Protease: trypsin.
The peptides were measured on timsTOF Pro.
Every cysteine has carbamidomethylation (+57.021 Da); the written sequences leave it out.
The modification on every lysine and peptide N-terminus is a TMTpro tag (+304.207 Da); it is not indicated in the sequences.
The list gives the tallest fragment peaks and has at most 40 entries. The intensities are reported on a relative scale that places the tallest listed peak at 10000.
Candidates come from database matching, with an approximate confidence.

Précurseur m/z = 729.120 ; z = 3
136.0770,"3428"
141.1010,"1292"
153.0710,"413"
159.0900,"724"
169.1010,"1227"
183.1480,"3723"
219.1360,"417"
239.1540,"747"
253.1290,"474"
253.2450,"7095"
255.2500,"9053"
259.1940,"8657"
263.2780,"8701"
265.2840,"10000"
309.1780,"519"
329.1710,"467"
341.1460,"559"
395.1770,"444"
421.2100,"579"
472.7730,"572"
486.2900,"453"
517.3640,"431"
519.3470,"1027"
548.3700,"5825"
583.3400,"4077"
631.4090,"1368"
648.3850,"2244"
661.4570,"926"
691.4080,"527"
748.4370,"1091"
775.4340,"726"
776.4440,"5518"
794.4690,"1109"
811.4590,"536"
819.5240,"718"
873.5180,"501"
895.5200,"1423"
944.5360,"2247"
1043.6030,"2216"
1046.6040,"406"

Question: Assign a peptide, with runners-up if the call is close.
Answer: TLEQPAVPILSALPK
Estimated probability: 0.99

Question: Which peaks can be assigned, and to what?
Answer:
b2 519.3470
y2 548.3700
b3 648.3850
y3 661.4570
b4 776.4440
y5 819.5240
b6 944.5360
b7 1043.6030

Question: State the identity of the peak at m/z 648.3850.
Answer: That peak, m/z 648.3850, is b3: the first 3 residues (TLE), charge 1+.

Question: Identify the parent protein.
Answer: Prosaposin (Psap, A0A9J7J6G5), residues 384 to 398; the same sequence is also encoded elsewhere (other genes: 2).

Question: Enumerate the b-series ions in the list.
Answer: b2, b3, b4, b6 and b7.